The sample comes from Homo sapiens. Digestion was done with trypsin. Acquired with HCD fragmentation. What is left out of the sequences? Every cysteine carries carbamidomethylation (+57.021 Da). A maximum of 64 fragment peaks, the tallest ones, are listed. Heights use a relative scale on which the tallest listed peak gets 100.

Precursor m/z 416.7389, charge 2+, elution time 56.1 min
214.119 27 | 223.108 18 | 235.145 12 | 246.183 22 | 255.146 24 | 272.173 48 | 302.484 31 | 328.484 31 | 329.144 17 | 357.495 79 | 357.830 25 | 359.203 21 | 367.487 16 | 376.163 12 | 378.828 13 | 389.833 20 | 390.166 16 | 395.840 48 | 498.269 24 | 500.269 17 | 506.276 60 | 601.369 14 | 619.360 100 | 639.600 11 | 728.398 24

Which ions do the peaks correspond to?
214.12 (b2+), 255.15 (y2-NH3+), 272.17 (y2+), 359.20 (y3+), 506.28 (y4+), 619.36 (y5+)

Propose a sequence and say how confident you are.
NVLFSPR [near certain, 98%]

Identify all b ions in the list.
b2.

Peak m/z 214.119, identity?
The peak at m/z 214.119 belongs to b2+, i.e. the first 2 residues (NV), charge 1+.

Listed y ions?
y2, y3, y4 and y5.